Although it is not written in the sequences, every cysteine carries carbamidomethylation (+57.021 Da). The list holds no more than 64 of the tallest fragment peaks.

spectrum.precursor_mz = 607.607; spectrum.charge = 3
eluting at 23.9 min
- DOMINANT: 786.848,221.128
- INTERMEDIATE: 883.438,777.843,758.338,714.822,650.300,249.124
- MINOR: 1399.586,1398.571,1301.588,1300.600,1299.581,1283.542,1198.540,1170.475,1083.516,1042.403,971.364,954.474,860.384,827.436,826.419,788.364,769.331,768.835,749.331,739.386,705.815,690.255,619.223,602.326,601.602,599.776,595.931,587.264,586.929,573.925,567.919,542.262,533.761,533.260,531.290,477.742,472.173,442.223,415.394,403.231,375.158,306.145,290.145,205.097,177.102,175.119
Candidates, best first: {"TFGSETDEAGSHAQLDR": 0.99}
PTMs: none
Elemental formula: C74H113N23O31
Calculated monoisotopic mass: 1819.7973 Da
From protein: L-glyceraldehyde 3-phosphate reductase (gpr4, A0A0D8FRD9)
Residues: 23-39
Precursor neutral mass: 1819.799 Da
Fragment annotation: y1 (175.119), internal-FG-CO (177.102), internal-FG (205.097), a2 (221.128), b2 (249.124), y2 (290.145), b3 (306.145), y3 (403.231), y8(2+) (442.223), y9(2+) (477.742), y4 (531.290), y10-H2O(2+) (533.260), y10-H2O(2+) 13C (533.761), y10(2+) (542.262), y16(3+) (573.925), y11(2+) (599.776), prec-H2O(3+) (601.602), y5 (602.326), y12(2+) (650.300), y13-H2O(2+) (705.815), y13(2+) (714.822), y6 (739.386), y14-H2O(2+) (749.331), y14(2+) (758.338), y15-H2O(2+) (777.843), y15(2+) (786.848), y7 (826.419), y16(2+) (860.384), y8 (883.438), y9 (954.474), y10 (1083.516), y11 (1198.540), y12 (1299.581)

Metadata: The sample is from Ferrimicrobium acidiphilum DSM 19497. Digestion of the proteins employed trypsin. Measured on Orbitrap Fusion (HCD).